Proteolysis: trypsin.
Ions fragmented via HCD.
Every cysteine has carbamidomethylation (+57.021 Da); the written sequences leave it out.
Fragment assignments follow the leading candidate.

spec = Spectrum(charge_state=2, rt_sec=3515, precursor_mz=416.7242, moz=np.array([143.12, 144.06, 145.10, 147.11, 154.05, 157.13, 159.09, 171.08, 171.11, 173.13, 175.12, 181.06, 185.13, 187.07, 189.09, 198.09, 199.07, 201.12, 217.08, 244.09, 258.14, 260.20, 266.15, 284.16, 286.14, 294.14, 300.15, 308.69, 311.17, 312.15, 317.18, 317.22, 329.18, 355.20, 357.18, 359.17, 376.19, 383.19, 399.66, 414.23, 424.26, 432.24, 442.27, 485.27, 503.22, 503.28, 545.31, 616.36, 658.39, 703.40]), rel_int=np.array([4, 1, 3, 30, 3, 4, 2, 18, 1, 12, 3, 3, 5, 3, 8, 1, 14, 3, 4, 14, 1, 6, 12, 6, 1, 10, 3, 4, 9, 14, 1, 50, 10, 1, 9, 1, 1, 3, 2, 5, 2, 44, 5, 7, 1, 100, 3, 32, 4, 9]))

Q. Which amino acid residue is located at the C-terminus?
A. K, lysine.

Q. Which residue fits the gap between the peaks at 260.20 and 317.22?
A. The peaks are 57.02 apart, matching glycine (G) with residue mass 57.02.

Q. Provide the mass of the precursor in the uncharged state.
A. 831.434 Da; that is (m/z − 1.00728) times 2.

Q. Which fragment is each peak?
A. 147.11 is y1 +K, 260.20 is y2 +I, 317.22 is y3 +G, 432.24 is y4 +D, 503.28 is y5 +A, 616.36 is y6 +L, 308.69 is y6^2+, 703.40 is y7 +S, 217.08 is b2 +ES, 414.23 is y4-H2O, 485.27 is y5-H2O, 199.07 is b2-H2O, 312.15 is b3-H2O, 383.19 is b4-H2O, 189.09 is a2, 143.12 is int(GI-CO), 157.13 is int(LA-CO), 171.11 is int(GI), 173.13 is int(SL-CO), 185.13 is int(LA), 187.07 is int(AD), 201.12 is int(SL), 244.09 is int(ADG), 286.14 is int(DGI), 300.15 is int(LAD), 357.18 is int(LADG)

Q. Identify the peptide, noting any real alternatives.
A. ESLADGIK (99%)

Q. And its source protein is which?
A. Adenosylhomocysteinase (ahcY, Q8EXV1, Leptospira interrogans), residues 202 to 209 (other genes whose proteins hold it: 1).

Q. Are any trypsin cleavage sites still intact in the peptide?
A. No.